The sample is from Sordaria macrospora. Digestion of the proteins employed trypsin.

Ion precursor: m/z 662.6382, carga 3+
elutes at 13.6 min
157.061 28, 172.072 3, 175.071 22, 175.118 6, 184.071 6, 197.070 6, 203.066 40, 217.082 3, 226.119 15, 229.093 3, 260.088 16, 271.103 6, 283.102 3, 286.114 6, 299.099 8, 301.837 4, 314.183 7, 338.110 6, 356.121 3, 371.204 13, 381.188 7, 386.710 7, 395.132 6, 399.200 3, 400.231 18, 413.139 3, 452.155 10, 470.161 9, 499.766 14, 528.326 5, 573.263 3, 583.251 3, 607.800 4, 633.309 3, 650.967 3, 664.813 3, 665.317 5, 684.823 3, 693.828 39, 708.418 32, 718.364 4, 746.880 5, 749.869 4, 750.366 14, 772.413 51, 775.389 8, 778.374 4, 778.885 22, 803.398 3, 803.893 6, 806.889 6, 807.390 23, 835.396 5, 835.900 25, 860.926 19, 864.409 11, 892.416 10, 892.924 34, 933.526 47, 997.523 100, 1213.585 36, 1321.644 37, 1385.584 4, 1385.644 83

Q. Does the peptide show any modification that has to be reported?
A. Yes, it is modified: oxidation on M16.

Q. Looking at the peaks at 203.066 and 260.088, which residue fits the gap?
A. That is a gap of 57.022, so it matches glycine (G) (residue mass 57.021).

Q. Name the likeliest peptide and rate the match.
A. SDGGGGGLGDSEPQPM[Oxidation]KGPAR
Match confidence: 99%

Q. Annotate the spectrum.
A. y1 = 175.118; y4 = 400.231; y5 = 528.326; y7 = 772.413; y7++ = 386.710; y9 = 997.523; y11 = 1213.585; y12++ = 664.813; y13 = 1385.644; y14++ = 749.869; y15++ = 778.374; y16++ = 806.889; y17++ = 835.396; y19++ = 892.416; b2 = 203.066; b3 = 260.088; y7-CH4SO = 708.418; y9-CH4SO = 933.526; y13-CH4SO = 1321.644; y17-CH4SO++ = 803.398; b4-H2O = 299.099; b5-H2O = 356.121; b6-H2O = 413.139; b7-H2O = 470.161; b8-H2O = 583.251; a2 = 175.071; GGG internal = 172.072; SE internal = 217.082; PQ internal = 226.119; GGGG internal = 229.093

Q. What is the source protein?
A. Serine/threonine-protein phosphatase (SMACR_00915, A0A8S8ZPH6), residues 374 to 394.

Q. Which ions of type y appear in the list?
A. y1, y4, y5, y7, y9, y11, y12, y13, y14, y15, y16, y17 and y19.

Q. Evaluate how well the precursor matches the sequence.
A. By calculation the m/z is 662.6376, which means an error of +1.0 ppm.

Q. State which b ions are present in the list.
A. b2 and b3.